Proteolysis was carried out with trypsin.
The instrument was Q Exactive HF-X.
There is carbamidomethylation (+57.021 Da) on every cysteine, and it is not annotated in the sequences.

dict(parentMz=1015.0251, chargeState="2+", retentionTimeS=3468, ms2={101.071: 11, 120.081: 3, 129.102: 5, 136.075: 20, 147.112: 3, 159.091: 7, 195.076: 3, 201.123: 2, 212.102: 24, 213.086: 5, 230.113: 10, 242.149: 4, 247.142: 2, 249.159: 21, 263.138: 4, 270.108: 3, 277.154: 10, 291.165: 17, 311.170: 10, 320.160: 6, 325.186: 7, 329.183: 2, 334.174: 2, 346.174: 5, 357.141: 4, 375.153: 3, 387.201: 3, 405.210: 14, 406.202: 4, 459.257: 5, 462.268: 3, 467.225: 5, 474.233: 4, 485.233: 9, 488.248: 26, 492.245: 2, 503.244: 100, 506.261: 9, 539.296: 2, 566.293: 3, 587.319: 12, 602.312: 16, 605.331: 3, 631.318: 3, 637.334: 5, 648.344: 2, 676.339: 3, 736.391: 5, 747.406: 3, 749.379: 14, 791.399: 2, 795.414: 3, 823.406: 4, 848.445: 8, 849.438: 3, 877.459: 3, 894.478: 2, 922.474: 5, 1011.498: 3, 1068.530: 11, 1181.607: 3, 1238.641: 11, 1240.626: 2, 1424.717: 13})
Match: YIQTVWGLGYVFVPDGSK
Estimated confidence: high
Molecular formula: C98H141N21O26; Explained intensity: 82%; Precursor neutral mass: 2028.036 Da; Order taken from the database: Y1-I2, G7-L8, P14-D15, G16-S17
Fragment matches:
101.07	imm(Q)
120.08	imm(F)
129.10	y1-H2O
136.08	imm(Y)
147.11	y1
159.09	imm(W)
201.12	int TV
212.10	int QT-H2O
213.09	int PD
230.11	int QT
242.15	int IQ
247.14	int VF
249.16	a2
263.14	int YV
270.11	int PDG
277.15	b2
291.17	y3
311.17	int QTV-H2O
320.16	int GYV
329.18	int QTV
334.17	int LGY
357.14	int PDGS
387.20	b3-H2O
405.21	b3
467.23	int GYVF
485.23	y5-H2O
488.25	b4-H2O
503.24	y5
506.26	b4
587.32	b5-H2O
602.31	y6
605.33	b5
749.38	y7
791.40	b6
1011.50	y9
1068.53	y10
1181.61	b10
1238.64	y12
1424.72	y13